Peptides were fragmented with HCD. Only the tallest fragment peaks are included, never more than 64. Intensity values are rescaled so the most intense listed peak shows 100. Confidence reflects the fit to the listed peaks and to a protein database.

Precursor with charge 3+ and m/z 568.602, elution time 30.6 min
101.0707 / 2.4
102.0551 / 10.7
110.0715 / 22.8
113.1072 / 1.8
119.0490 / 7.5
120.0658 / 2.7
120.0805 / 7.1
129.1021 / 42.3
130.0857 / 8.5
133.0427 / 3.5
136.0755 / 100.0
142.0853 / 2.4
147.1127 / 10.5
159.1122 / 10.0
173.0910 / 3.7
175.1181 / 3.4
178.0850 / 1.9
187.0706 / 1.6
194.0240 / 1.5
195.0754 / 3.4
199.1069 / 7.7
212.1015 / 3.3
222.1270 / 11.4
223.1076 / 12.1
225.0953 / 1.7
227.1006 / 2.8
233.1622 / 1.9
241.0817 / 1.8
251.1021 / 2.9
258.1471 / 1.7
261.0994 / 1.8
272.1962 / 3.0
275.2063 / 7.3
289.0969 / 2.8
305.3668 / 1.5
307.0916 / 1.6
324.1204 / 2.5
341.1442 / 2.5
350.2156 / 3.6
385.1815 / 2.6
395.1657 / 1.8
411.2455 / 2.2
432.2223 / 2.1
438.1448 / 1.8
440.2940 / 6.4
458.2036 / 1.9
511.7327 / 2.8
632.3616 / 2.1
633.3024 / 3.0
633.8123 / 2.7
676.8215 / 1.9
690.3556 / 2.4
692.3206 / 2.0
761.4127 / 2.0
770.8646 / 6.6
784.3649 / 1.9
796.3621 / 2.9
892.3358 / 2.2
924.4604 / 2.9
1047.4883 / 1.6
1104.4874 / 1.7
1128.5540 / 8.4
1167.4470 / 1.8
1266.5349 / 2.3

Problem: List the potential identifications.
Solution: YSTSHGFYEEEVKK
Estimated confidence: 0.99
Other candidates: none in contention

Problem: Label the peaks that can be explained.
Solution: immonium Y at 136.08; y1-H2O at 129.10; immonium H at 110.07; a2 at 223.11; immonium E at 102.06; y1 at 147.11; y1-NH3 at 130.09; y9 at 1128.55; y2 at 275.21; immonium F at 120.08; y13 2+ at 770.86; y10 2+ at 633.30; b2 at 251.10; y7 at 924.46; y5 at 632.36; y6 at 761.41; y11 2+ at 676.82; int. SH at 225.10

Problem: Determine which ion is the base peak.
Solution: m/z 136.0755 is due to immonium Y, that is, the immonium ion of tyrosine.

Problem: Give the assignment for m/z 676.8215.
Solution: mz=676.8215; ion=y11 2+; description=the last 11 residues (SHGFYEEEVKK), charge 2+